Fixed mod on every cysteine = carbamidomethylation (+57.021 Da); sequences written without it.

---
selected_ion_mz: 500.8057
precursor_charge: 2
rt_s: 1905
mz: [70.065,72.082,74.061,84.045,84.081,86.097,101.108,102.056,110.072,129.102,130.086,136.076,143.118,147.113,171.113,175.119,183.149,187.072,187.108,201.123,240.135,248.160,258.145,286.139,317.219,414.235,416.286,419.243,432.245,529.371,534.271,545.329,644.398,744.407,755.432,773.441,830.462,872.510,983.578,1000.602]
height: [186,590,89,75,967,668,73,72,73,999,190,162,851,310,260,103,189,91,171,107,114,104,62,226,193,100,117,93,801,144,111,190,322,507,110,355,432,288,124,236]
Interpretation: KVEN[Deamidated]LVGIK
P(correct): 99%
Next best: nothing close
Mods: deamidation on N4 | Elemental formula: C45H81N11O14 | Calculated monoisotopic mass: 999.5964 Da | Precursor mass error: +0.4 ppm | Explained intensity: 53% | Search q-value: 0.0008 | Source protein: Pyruvate, phosphate dikinase (ppdK, A0A0B7GVS2) | Protein positions: 240-248 | Observed mass: 999.597 Da
Fragment ions:
Imm-V	72.08
Imm-E-H2O	84.05
Imm-K-NH3	84.08
Imm-L/I	86.10
a_1	101.11
Imm-E	102.06
y_1-H2O	129.10
y_1-NH3	130.09
y_1	147.11
y_3	317.22
y_4	416.29
b_8-NH3^2+	419.24
y_5	529.37
y_6	644.40
y_7-H2O	755.43
y_7	773.44
y_8	872.51
precursor	1000.60

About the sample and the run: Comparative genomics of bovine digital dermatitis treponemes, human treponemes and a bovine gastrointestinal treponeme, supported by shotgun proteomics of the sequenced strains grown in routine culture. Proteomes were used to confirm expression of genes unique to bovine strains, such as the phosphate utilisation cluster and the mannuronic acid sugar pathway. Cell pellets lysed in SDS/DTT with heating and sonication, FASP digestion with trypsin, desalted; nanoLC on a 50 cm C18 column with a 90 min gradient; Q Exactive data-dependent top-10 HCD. Sample details: organism: Treponema phagedenis; material: cell pellet. Digestion was done with trypsin. The mass spectrometer was Q Exactive.